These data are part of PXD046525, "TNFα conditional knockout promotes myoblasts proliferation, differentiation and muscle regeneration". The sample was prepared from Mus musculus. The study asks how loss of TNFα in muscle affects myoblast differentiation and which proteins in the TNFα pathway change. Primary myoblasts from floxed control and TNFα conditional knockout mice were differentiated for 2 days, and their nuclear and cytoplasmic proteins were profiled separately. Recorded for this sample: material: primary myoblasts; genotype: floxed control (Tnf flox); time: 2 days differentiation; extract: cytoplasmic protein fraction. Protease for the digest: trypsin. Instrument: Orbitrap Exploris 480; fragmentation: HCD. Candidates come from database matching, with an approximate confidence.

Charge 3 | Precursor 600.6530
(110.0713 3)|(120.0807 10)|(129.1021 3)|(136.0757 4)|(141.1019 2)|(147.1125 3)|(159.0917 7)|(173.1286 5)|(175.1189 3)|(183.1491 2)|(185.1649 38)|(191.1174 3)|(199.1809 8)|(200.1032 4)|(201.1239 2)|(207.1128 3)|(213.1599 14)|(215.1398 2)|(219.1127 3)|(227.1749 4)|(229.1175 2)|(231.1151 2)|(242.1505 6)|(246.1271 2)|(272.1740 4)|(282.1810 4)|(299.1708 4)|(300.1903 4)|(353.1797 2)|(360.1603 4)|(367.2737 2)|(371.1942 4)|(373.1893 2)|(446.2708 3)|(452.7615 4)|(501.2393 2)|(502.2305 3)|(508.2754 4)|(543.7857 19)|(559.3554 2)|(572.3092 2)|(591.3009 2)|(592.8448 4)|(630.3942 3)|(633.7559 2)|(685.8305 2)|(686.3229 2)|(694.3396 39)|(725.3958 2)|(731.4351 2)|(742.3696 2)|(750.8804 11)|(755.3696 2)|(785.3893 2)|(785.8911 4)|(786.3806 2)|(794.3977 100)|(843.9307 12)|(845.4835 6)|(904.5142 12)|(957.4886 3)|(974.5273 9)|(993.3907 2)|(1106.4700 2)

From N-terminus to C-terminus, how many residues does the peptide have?
15 amino acid residues.

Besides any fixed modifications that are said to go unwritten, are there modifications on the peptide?
No.

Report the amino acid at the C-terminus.
Residue: arginine (R).

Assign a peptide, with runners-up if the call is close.
LVSLWDSQVEQSRPR
Assignment confidence: almost certain, 99%
Could also be: none

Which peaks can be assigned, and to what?
159.0917,W immonium
173.1286,internal SL-CO
175.1189,y1
185.1649,a2
201.1239,internal SL
213.1599,b2
229.1175,internal VE
272.1740,y2
282.1810,b3-H2O
300.1903,b3
501.2393,internal EQSR
502.2305,internal SLWD
543.7857,y9++
685.8305,y11-NH3++
694.3396,y11++
742.3696,y12-NH3++
750.8804,y12++
785.3893,y13-H2O++
785.8911,y13-NH3++
794.3977,y13++
843.9307,y14++

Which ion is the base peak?
The ion y13++ gives the peak at m/z 794.3977; it corresponds to the last 13 residues (SLWDSQVEQSRPR), charge 2+.

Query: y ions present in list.
y1, y2, y9, y11, y12, y13 and y14.